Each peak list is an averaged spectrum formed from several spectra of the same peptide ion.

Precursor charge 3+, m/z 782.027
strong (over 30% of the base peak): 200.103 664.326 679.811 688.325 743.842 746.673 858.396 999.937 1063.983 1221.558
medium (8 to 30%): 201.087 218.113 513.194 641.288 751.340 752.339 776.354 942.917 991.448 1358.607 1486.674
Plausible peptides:
1. RHNQQPTETEHQPGNEDKQA (0.90)
Molecular formula: C94H146N34O37
From protein: Hydrogenase-1 small chain (hyaA, P69739)
Position in protein: 353-372
Residues whose order the peaks leave open: R1-Q5, P6-E10, P13-D17, Q19-A20
Marked peaks:
ion	m/z
y2-H2O	200.103
y2-NH3	201.087
y2	218.113
int PGNED	513.194
int PGNEDK	641.288
b5	664.326
b11++	679.811
b12++	743.842
p-NH3+++	776.354
y8	858.396
b17++	999.937
b18++	1063.983
b10	1221.558
b11	1358.607
b12	1486.674

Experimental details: The specimen is from Escherichia coli. Peptides were fragmented with HCD.